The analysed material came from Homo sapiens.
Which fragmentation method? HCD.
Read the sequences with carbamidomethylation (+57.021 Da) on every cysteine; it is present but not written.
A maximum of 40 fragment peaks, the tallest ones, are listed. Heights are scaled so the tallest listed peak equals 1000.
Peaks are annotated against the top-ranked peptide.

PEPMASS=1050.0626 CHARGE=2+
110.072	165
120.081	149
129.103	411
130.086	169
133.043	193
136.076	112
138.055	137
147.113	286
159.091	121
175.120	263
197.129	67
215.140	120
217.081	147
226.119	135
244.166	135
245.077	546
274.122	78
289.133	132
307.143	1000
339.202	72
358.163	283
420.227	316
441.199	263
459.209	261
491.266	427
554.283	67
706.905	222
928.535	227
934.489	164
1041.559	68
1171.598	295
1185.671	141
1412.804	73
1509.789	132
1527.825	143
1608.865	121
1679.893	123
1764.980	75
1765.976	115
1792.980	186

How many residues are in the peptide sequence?
The peptide has 18 residues.

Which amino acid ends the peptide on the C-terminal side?
Lysine, written K.

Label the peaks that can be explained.
y1 (147.113) | y2 (307.143) | y3 (420.227) | y4 (491.266) | y8 (928.535) | y10 (1185.671) | y12 (1412.804) | y12++ (706.905) | y13 (1527.825) | b2 (245.077) | b3 (358.163) | b4 (459.209) | b10 (1171.598) | b13 (1509.789) | b14 (1608.865) | b15 (1679.893) | b16 (1792.980) | y1-H2O (129.103) | y1-NH3 (130.086) | y2-H2O (289.133) | b4-H2O (441.199) | b5-H2O (554.283) | a2 (217.081) | a16 (1764.980) | parent-NH3++ (1041.559) | internal-LT-H2O (197.129) | internal-LT (215.140) | internal-PQ (226.119) | internal-LC (274.122) | internal-PQL (339.202) | imm. C(cam) (133.043) | a16 iso1 (1765.976)

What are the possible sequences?
DELTLDNLTRPQLVALCK
Posterior probability: 0.99

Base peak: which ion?
The peak at m/z 307.143 belongs to y2, i.e. the last 2 residues (CK), charge 1+.